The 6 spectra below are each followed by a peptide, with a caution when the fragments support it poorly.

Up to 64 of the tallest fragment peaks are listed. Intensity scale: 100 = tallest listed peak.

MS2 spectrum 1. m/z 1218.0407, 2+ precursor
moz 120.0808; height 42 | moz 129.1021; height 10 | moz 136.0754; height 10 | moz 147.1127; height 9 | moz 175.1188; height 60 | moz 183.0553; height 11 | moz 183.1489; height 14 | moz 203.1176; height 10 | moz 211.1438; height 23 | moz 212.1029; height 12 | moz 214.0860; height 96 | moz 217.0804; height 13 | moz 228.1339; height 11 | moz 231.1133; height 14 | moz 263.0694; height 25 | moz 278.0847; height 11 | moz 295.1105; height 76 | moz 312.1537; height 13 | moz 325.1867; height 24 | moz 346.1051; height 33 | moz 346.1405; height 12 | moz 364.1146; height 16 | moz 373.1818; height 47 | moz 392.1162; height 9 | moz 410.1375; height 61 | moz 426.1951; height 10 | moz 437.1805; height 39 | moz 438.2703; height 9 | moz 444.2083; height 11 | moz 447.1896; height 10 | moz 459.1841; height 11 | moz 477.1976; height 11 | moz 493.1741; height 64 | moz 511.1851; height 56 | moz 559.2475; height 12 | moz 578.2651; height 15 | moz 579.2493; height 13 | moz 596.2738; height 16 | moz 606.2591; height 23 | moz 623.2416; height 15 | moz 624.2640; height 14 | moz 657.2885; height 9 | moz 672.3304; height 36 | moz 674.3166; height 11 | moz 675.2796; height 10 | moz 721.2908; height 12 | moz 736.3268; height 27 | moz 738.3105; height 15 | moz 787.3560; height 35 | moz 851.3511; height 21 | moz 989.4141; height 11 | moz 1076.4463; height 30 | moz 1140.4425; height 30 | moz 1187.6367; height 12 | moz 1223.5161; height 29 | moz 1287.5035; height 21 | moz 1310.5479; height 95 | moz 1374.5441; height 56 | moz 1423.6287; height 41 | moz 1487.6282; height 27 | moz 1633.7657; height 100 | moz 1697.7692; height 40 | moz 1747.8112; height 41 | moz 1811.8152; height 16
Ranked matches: {"FM[Oxidation]DTINPLLSFSSDDIADM[Oxidation]DR": "99%"}
Mass error: +0.0 ppm
Backbone bonds with an ion: 14 of 20
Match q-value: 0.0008
Annotated peaks:
| m/z | ion |
|---|---|
| 120.0808 | imm F |
| 175.1188 | y1 |
| 183.1489 | internal PL-CO |
| 211.1438 | internal PL |
| 212.1029 | internal NP |
| 217.0804 | internal DT |
| 228.1339 | internal IN |
| 231.1133 | b2-CH4SO |
| 263.0694 | internal M[Oxidation]D |
| 295.1105 | b2 |
| 325.1867 | internal INP |
| 346.1051 | internal M[Oxidation]DT-H2O |
| 346.1405 | b3-CH4SO |
| 364.1146 | internal M[Oxidation]DT |
| 373.1818 | y3-CH4SO |
| 410.1375 | b3 |
| 437.1805 | y3 |
| 438.2703 | internal INPL |
| 444.2083 | internal DTIN |
| 447.1896 | b4-CH4SO |
| 477.1976 | internal M[Oxidation]DTI |
| 493.1741 | b4-H2O |
| 511.1851 | b4 |
| 559.2475 | y5-CH4SO |
| 596.2738 | a5 |
| 606.2591 | b5-H2O |
| 623.2416 | y5 |
| 624.2640 | b5 |
| 672.3304 | y6-CH4SO |
| 674.3166 | b6-CH4SO |
| 721.2908 | b6-NH3 |
| 736.3268 | y6 |
| 738.3105 | b6 |
| 787.3560 | y7-CH4SO |
| 851.3511 | y7 |
| 989.4141 | y9-CH4SO |
| 1076.4463 | y10-CH4SO |
| 1140.4425 | y10 |
| 1223.5161 | y11-CH4SO |
| 1287.5035 | y11 |
| 1310.5479 | y12-CH4SO |
| 1374.5441 | y12 |
| 1423.6287 | y13-CH4SO |
| 1487.6282 | y13 |
| 1633.7657 | y15-CH4SO |
| 1697.7692 | y15 |
| 1747.8112 | y16-CH4SO |
| 1811.8152 | y16 |

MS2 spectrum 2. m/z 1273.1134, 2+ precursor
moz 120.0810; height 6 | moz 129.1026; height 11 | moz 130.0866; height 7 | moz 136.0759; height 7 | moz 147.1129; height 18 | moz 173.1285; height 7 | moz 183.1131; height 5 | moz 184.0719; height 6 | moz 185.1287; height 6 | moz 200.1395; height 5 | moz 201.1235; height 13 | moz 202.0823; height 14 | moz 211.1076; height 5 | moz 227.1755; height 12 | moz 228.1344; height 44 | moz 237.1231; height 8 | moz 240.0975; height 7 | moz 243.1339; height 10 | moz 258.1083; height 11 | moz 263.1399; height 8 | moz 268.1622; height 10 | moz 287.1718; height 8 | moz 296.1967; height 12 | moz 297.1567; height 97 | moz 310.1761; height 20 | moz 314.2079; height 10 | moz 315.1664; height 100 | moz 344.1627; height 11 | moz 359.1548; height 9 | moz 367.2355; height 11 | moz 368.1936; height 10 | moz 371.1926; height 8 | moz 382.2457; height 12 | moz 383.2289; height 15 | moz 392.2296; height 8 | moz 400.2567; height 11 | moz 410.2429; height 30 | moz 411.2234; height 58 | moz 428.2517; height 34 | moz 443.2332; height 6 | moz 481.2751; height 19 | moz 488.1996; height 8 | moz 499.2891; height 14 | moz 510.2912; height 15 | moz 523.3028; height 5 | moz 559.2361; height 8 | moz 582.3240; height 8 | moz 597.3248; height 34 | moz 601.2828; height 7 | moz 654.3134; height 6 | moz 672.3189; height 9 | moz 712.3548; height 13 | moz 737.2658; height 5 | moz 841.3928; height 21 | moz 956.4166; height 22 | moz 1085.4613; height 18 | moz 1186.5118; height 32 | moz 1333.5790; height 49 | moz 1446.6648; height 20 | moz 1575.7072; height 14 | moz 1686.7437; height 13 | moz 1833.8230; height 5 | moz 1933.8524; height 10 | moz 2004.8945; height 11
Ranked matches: {"INSILATEQEIFTEDEDSVTYK": "99%"}
Mass error: +0.1 ppm
Backbone bonds with an ion: 18 of 21
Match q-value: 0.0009
Annotated peaks:
| m/z | ion |
|---|---|
| 120.0810 | imm F |
| 129.1026 | y1-H2O |
| 130.0866 | y1-NH3 |
| 136.0759 | imm Y |
| 147.1129 | y1 |
| 173.1285 | internal SI-CO |
| 183.1131 | internal SI-H2O |
| 184.0719 | internal NS-H2O |
| 185.1287 | internal LA |
| 200.1395 | a2 |
| 201.1235 | internal SI |
| 202.0823 | internal NS |
| 211.1076 | b2-NH3 |
| 227.1755 | internal IL |
| 228.1344 | b2 |
| 240.0975 | internal EQ-H2O |
| 243.1339 | internal EI |
| 258.1083 | internal EQ |
| 287.1718 | a3 |
| 296.1967 | internal SIL-H2O |
| 297.1567 | b3-H2O |
| 310.1761 | y2 |
| 314.2079 | internal SIL |
| 315.1664 | b3 |
| 359.1548 | internal TEQ |
| 371.1926 | internal QEI |
| 400.2567 | a4 |
| 410.2429 | b4-H2O |
| 411.2234 | y3 |
| 428.2517 | b4 |
| 488.1996 | internal TEQE |
| 510.2912 | y4 |
| 597.3248 | y5 |
| 712.3548 | y6 |
| 841.3928 | y7 |
| 956.4166 | y8 |
| 1085.4613 | y9 |
| 1186.5118 | y10 |
| 1333.5790 | y11 |
| 1446.6648 | y12 |
| 1575.7072 | y13 |
| 1686.7437 | y14-NH3 |
| 1933.8524 | y16 |
| 2004.8945 | y17 |

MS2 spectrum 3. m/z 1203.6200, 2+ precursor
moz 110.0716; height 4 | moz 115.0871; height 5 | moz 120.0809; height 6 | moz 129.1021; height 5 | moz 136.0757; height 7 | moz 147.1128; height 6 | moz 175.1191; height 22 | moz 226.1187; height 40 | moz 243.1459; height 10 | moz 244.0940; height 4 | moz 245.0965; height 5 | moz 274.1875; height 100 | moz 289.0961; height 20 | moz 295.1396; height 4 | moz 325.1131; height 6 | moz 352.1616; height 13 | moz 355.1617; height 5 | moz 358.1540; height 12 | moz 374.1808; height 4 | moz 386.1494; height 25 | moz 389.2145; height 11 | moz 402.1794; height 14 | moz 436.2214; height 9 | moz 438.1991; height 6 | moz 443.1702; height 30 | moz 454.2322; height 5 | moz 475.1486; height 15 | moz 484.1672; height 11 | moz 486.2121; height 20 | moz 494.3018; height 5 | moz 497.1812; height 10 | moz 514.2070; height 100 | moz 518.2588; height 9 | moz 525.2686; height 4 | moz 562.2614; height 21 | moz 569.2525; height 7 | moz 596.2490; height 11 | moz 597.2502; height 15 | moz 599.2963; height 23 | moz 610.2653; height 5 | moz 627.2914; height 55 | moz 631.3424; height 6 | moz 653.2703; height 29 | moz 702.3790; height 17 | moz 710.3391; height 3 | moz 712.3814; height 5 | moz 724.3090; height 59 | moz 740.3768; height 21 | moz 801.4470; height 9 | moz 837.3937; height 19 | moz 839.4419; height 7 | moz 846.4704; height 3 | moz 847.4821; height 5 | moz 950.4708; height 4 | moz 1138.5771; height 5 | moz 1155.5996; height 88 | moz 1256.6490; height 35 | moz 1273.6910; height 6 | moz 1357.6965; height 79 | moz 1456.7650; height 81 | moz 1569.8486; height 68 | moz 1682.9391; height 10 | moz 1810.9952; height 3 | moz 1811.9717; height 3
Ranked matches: {"[Gln->pyro-Glu]-QVPQC[Carbamidomethyl]GAIIVTTPQEVAIEDVR": "50%", "[Gln->pyro-Glu]-QVPQC[Carbamidomethyl]GAILVTTPQEVAIEDVR": "50%"}
Annotated peaks, assuming the first:
| m/z | ion |
|---|---|
| 175.1191 | y1 |
| 226.1187 | internal PQ |
| 274.1875 | y2 |
| 289.0961 | internal QC[Carbamidomethyl] |
| 355.1617 | internal PQE |
| 386.1494 | internal PQC[Carbamidomethyl] |
| 389.2145 | y3 |
| 402.1794 | internal C[Carbamidomethyl]GAI |
| 436.2214 | b4 |
| 443.1702 | internal PQC[Carbamidomethyl]G |
| 454.2322 | internal PQEV |
| 514.2070 | internal PQC[Carbamidomethyl]GA |
| 518.2588 | y4 |
| 525.2686 | internal PQEVA |
| 596.2490 | b5 |
| 627.2914 | internal PQC[Carbamidomethyl]GAI |
| 631.3424 | y5 |
| 653.2703 | b6 |
| 702.3790 | y6 |
| 724.3090 | b7 |
| 801.4470 | y7 |
| 837.3937 | b8 |
| 950.4708 | b9 |
| 1138.5771 | y10-NH3 |
| 1155.5996 | y10 |
| 1256.6490 | y11 |
| 1357.6965 | y12 |
| 1456.7650 | y13 |
| 1569.8486 | y14 |
| 1682.9391 | y15 |
| 1810.9952 | y17 |

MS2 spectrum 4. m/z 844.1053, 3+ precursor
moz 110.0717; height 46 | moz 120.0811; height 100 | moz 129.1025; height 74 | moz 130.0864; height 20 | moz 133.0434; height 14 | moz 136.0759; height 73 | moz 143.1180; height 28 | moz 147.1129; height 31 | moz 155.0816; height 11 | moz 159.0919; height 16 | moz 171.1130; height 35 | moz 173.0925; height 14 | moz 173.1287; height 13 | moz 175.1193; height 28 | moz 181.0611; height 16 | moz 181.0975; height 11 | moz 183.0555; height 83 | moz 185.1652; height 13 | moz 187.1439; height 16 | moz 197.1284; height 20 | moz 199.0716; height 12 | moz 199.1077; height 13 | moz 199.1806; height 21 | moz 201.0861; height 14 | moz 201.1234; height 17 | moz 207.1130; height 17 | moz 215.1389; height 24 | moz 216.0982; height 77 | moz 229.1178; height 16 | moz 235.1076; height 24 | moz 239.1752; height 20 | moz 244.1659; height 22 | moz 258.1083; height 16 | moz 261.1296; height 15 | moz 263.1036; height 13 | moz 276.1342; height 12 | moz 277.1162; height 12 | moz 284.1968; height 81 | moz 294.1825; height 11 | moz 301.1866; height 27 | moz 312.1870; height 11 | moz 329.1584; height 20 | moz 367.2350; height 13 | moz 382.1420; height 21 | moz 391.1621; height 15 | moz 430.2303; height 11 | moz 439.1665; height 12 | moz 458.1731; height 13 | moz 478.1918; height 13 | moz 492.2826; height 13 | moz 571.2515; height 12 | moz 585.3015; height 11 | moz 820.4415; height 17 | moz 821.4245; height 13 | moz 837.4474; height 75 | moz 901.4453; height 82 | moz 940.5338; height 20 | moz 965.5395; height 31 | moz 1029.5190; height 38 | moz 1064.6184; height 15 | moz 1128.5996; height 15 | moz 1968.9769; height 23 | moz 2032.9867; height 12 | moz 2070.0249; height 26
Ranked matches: {"LGILTAEQFDQWVKPENM[Oxidation]LGPK": "90%"}
Mass error: +0.1 ppm
Backbone bonds with an ion: 8 of 21
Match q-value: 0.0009
Annotated peaks:
| m/z | ion |
|---|---|
| 120.0811 | imm F |
| 129.1025 | y1-H2O |
| 130.0864 | y1-NH3 |
| 143.1180 | a2 |
| 147.1129 | y1 |
| 159.0919 | imm W |
| 171.1130 | b2 |
| 244.1659 | y2 |
| 284.1968 | b3 |
| 301.1866 | y3 |
| 391.1621 | internal QFD |
| 837.4474 | y8-CH4SO |
| 901.4453 | y8 |
| 965.5395 | y9-CH4SO |
| 1128.5996 | y10 |
| 1968.9769 | y17-CH4SO |
| 2032.9867 | y17 |
| 2070.0249 | y18-CH4SO |

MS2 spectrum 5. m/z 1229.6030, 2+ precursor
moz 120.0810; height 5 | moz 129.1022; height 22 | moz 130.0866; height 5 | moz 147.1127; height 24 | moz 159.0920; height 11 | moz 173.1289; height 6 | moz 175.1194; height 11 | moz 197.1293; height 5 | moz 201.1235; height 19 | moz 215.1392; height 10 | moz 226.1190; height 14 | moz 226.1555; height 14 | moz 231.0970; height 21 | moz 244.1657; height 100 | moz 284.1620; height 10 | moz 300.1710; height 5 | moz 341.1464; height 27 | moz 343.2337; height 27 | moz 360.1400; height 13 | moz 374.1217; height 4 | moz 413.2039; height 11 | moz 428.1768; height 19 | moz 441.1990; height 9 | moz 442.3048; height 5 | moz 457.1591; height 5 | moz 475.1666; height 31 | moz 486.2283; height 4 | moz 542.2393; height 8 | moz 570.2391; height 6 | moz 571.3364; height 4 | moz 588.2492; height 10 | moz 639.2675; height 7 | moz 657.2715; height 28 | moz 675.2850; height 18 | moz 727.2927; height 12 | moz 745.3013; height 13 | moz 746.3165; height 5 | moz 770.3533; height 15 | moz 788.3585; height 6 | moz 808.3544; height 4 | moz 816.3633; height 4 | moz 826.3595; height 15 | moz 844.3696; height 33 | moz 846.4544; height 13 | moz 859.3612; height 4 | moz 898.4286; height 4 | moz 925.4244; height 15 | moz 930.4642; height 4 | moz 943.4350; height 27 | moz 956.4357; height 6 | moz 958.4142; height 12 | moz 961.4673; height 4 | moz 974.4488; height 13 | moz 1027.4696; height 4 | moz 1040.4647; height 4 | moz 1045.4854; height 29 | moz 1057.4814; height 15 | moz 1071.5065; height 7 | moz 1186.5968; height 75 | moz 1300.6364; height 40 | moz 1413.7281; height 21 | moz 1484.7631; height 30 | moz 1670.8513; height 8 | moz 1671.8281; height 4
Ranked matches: {"SLTEEDLWALNPQDSSTEVVPK": "99%"}
Mass error: +0.1 ppm
Backbone bonds with an ion: 12 of 21
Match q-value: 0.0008
Annotated peaks:
| m/z | ion |
|---|---|
| 129.1022 | y1-H2O |
| 130.0866 | y1-NH3 |
| 147.1127 | y1 |
| 159.0920 | imm W |
| 173.1289 | a2 |
| 197.1293 | internal VP |
| 201.1235 | b2 |
| 215.1392 | internal LT |
| 226.1190 | internal PQ |
| 226.1555 | y2-H2O |
| 231.0970 | internal TE |
| 244.1657 | y2 |
| 284.1620 | b3-H2O |
| 300.1710 | internal LW |
| 341.1464 | internal PQD |
| 343.2337 | y3 |
| 360.1400 | internal TEE |
| 374.1217 | internal EED |
| 413.2039 | b4-H2O |
| 428.1768 | internal PQDS |
| 442.3048 | y4 |
| 475.1666 | internal TEED |
| 542.2393 | b5-H2O |
| 657.2715 | b6-H2O |
| 675.2850 | b6 |
| 770.3533 | b7-H2O |
| 788.3585 | b7 |
| 846.4544 | y8 |
| 956.4357 | b8-H2O |
| 974.4488 | b8 |
| 1027.4696 | b9-H2O |
| 1045.4854 | b9 |
| 1186.5968 | y11 |
| 1300.6364 | y12 |
| 1413.7281 | y13 |
| 1484.7631 | y14 |
| 1670.8513 | y15 |

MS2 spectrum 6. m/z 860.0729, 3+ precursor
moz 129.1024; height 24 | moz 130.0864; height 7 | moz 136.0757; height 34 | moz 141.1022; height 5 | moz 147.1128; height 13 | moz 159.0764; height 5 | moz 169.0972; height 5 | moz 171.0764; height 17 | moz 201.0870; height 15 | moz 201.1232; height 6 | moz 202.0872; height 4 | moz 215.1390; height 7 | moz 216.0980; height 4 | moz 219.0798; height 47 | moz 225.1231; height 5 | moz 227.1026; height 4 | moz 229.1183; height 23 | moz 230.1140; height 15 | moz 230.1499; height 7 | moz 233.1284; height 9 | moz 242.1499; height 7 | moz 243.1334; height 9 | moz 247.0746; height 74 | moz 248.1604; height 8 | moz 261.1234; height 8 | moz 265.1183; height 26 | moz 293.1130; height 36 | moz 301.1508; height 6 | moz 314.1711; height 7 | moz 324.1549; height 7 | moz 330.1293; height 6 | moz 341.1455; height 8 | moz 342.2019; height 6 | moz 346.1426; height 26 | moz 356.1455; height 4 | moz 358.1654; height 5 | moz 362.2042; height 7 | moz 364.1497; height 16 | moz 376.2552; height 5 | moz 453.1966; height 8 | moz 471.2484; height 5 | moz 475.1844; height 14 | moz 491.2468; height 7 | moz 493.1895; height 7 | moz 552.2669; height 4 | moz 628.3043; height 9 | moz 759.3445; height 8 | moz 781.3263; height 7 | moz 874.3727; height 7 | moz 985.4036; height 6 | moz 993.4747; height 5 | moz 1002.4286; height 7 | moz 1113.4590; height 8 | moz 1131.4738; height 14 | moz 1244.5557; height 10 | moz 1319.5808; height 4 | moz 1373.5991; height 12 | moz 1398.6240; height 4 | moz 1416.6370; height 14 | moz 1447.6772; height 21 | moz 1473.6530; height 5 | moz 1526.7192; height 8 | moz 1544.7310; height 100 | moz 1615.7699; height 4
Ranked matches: {"YEAELQSAAAPPEEVEEETETKK": "90%"}
Mass error: -0.0 ppm
Backbone bonds with an ion: 9 of 22
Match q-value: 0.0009
Annotated peaks:
| m/z | ion |
|---|---|
| 129.1024 | y1-H2O |
| 130.0864 | y1-NH3 |
| 136.0757 | imm Y |
| 147.1128 | y1 |
| 230.1140 | internal SAA |
| 265.1183 | a2 |
| 293.1130 | b2 |
| 301.1508 | internal SAAA |
| 314.1711 | internal AEL |
| 324.1549 | internal PPE |
| 330.1293 | internal EAE |
| 346.1426 | b3-H2O |
| 356.1455 | internal PEE |
| 364.1497 | b3 |
| 376.2552 | y3 |
| 453.1966 | internal PPEE |
| 475.1844 | b4-H2O |
| 493.1895 | b4 |
| 552.2669 | internal PPEEV |
| 993.4747 | y8 |
| 1447.6772 | y12 |
| 1526.7192 | y13-H2O |
| 1544.7310 | y13 |
| 1615.7699 | y14 |

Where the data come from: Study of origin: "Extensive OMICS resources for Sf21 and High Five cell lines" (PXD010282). The study covers Spodoptera frugiperda and Trichoplusia ni. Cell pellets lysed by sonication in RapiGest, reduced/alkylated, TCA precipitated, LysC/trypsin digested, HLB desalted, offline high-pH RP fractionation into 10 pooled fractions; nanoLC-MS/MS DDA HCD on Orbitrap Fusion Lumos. Proteolytic enzyme: trypsin. The peak lists were processed by MaxQuant, which moves fragments of known charge to their 1+ m/z.